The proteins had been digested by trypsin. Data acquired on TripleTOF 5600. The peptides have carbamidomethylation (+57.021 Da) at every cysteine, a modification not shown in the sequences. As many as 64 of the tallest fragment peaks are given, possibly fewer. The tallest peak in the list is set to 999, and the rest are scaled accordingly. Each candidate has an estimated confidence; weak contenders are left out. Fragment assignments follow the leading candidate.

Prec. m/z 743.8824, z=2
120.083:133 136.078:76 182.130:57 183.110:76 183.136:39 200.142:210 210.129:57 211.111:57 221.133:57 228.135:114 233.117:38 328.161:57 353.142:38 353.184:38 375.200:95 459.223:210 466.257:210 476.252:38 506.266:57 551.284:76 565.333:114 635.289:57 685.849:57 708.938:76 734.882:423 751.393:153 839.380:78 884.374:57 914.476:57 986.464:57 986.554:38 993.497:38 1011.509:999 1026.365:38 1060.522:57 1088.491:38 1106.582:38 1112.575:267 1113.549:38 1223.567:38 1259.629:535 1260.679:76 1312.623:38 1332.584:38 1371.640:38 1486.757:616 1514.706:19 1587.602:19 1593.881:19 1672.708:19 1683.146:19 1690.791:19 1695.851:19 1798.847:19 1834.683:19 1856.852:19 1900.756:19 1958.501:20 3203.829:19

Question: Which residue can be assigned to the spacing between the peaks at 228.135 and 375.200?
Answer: Gap of 147.065 observed, consistent with residue mass 147.068 for phenylalanine (F).

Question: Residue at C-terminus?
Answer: Lysine, symbol K.

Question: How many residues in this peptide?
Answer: 13 residues.

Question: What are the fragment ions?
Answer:
m/z 466.257: y(4)
m/z 565.333: y(5) +V
m/z 751.393: y(7) +GE
m/z 914.476: y(8) +Y
m/z 1011.509: y(9) +P
m/z 506.266: y(9) 2+
m/z 1112.575: y(10) +T
m/z 1259.629: y(11) +F
m/z 228.135: b(2) +QV
m/z 375.200: b(3) +F
m/z 476.252: b(4) +T
m/z 993.497: y(9)-H2O
m/z 211.111: b(2)-NH3
m/z 459.223: b(4)-NH3
m/z 1060.522: b(10)-H2O
m/z 1223.567: b(11)-H2O
m/z 200.142: a(2)
m/z 734.882: precursor-H2O 2+
m/z 1486.757: precursor
m/z 120.083: imm(F)
m/z 136.078: imm(Y)

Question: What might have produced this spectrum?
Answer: QVFTPYGEVGYVK
How sure: 99%
Lower-ranked matches: none found

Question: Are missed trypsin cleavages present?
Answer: Missed sites: 0.

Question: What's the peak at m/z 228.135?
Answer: m/z 228.135 is b(2): the first 2 residues (QV), charge 1+.

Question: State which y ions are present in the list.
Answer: y4, y5, y7, y8, y9, y10 and y11.

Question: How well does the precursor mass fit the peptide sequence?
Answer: Error in ppm: -0.1 (calculated m/z 743.8825).